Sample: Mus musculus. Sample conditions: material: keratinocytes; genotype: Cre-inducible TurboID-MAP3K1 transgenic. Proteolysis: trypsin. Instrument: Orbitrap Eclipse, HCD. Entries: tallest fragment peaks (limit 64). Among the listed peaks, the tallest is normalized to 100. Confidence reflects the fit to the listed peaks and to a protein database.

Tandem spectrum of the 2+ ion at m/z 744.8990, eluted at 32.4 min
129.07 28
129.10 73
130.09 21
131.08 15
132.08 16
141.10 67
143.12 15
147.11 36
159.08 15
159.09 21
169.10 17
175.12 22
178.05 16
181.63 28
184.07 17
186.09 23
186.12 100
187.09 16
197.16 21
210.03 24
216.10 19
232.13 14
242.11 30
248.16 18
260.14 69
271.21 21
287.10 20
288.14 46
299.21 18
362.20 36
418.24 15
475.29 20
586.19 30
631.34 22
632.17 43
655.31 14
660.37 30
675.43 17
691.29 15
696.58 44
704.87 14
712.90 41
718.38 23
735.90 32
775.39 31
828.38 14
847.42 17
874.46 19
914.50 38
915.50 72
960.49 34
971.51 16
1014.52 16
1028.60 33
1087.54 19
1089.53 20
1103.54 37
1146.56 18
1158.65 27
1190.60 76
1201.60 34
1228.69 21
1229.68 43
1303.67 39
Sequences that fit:
  [Carbamidomethyl]-KLTELENELNTK 0.50
  K[Carbamidomethyl]LTELENELNTK 0.40
The site of the modification is ambiguous.
Source protein: Afadin (Afdn, Q9QZQ1)
Fragment annotation for the leading candidate: 147.11 y1, 248.16 y2, 362.20 y3, 475.29 y4, 718.38 y6, 847.42 y7, 960.49 y8, 1089.53 y9, 1190.60 y10, 1303.67 y11, 186.12 b1, 299.21 b2, 1014.52 b8, 129.10 y1-H2O, 130.09 y1-NH3, 271.21 a2, 735.90 p-H2O++